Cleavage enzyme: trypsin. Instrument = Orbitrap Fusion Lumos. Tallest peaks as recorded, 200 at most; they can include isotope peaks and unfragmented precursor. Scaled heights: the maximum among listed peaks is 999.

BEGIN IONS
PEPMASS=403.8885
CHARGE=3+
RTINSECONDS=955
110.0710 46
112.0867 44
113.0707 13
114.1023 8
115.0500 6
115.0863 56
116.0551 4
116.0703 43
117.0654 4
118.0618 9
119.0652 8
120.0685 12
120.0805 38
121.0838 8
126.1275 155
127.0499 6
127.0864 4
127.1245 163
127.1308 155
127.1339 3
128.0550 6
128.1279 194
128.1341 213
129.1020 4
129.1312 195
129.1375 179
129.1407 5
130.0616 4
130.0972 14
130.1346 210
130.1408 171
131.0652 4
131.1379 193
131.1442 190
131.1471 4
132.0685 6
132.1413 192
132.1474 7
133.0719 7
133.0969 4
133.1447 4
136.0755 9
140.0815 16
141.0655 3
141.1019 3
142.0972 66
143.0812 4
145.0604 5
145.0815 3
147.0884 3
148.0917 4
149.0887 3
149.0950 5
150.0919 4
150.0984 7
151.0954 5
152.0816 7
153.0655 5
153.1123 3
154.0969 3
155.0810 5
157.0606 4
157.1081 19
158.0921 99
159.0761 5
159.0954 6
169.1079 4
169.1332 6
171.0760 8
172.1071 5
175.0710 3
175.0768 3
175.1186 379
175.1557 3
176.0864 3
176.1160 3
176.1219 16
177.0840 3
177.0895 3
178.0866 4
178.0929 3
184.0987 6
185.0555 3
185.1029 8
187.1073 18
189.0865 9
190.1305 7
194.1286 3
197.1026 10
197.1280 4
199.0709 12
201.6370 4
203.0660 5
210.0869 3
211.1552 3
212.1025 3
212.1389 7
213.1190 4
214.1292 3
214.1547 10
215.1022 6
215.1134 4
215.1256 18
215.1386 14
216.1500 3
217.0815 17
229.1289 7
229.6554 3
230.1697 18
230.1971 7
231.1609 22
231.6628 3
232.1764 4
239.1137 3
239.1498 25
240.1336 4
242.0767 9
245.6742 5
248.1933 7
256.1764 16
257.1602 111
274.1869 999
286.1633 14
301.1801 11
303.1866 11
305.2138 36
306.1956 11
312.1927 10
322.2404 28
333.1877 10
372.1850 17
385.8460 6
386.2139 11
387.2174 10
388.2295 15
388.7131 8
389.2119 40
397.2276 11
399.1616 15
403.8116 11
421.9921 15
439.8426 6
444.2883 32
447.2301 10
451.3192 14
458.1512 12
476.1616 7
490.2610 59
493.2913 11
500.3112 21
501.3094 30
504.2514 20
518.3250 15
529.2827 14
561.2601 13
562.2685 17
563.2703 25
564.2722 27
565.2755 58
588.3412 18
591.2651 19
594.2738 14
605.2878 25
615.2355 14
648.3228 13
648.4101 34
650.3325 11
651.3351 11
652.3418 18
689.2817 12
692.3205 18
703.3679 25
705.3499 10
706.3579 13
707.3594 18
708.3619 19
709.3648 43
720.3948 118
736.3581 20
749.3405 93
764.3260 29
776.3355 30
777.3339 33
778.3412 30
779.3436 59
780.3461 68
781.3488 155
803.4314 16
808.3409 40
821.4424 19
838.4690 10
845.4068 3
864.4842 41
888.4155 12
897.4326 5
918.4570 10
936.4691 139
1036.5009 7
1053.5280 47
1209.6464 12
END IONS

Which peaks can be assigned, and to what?
175.1186 (y1+ +R), 274.1869 (y2+ +V), 389.2119 (y3+ +D), 490.2610 (y4+ +T), 605.2878 (y5+ +D), 692.3205 (y6+ +S), 749.3405 (y7+ +G), 231.1609 (b1++ +(tmtpro)-R), 303.1866 (b3++ +GS), 720.3948 (b4+ +D), 821.4424 (b5+ +T), 936.4691 (b6+ +D), 157.1081 (y1-H2O+), 158.0921 (y1-NH3+), 256.1764 (y2-H2O+), 257.1602 (y2-NH3+), 372.1850 (y3-NH3+), 501.3094 (b2-NH3+), 588.3412 (b3-NH3+), 703.3679 (b4-NH3+), 803.4314 (b5-H2O+), 918.4570 (b6-H2O+), 1209.6464 (precursor+), 117.0654 (internal GS-CO), 127.0499 (internal GS-H2O), 145.0604 (internal GS), 175.0710 (internal SD-CO), 185.0555 (internal SD-H2O), 187.1073 (internal DV-CO), 189.0865 (internal DT-CO), 199.0709 (internal DT-H2O), 203.0660 (internal SD), 215.1022 (internal DV), 217.0815 (internal DT), 112.0867 (immonium R-NH3), 305.2138 (cleaved tag), 126.1275 (reporter ion), 127.1245 (reporter ion), 127.1308 (reporter ion), 127.1339 (reporter ion), 128.1279 (reporter ion), 128.1341 (reporter ion), 129.1312 (reporter ion), 129.1375 (reporter ion), 129.1407 (reporter ion), 130.1346 (reporter ion), 130.1408 (reporter ion), 131.1379 (reporter ion), 131.1442 (reporter ion), 131.1471 (reporter ion), 132.1413 (reporter ion), 132.1474 (reporter ion), 133.1447 (reporter ion), 159.0954 (y1-NH3+ isotope), 231.6628 (b1++ isotope)

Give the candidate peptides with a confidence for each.
1. (tmtpro)-RGSDTDVR	very strong, 99%

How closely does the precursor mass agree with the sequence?
Calc. m/z 403.8884, error +0.2 ppm.

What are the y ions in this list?
y1, y2, y3, y4, y5, y6 and y7.

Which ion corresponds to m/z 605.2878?
Identity of m/z 605.2878: y5+ - the last 5 residues (DTDVR), charge 1+.